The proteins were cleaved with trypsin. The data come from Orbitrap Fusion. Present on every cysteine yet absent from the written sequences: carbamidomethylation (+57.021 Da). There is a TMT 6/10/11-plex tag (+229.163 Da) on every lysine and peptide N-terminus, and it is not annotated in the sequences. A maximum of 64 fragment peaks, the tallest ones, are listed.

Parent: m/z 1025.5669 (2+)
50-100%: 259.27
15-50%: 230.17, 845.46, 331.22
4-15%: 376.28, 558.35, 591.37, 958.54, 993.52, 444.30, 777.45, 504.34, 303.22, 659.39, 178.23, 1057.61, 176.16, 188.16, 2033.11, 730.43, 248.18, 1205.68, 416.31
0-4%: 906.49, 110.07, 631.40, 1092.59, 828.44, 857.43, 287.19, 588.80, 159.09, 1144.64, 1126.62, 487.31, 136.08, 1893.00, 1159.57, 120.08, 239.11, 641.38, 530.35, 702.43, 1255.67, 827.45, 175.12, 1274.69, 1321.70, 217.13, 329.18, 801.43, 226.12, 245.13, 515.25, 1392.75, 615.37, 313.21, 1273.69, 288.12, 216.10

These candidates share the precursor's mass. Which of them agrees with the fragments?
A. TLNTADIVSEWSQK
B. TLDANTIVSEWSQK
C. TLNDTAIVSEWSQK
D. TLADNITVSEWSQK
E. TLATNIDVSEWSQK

Answer: A, TLNTADIVSEWSQK.

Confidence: 99%
Marked peaks: y1 = 376.28; y2 = 504.34; y3 = 591.37; y4 = 777.45; y5 = 906.49; y6 = 993.52; y7 = 1092.59; y8 = 1205.68; b1 = 331.22; b2 = 444.30; b3 = 558.35; b4 = 659.39; b5 = 730.43; b6 = 845.46; b7 = 958.54; b8 = 1057.61; b9 = 1144.64; b10 = 1273.69; y2-NH3 = 487.31; b4-H2O = 641.38; b6-H2O = 827.45; b6-NH3 = 828.44; b10-H2O = 1255.67; a1 = 303.22; a2 = 416.31; a3 = 530.35; a4 = 631.40; a5 = 702.43; int NT = 216.10; int TAD = 288.12; int LNT = 329.18; imm. W = 159.09; tag ion = 230.17; b10 iso1 = 1274.69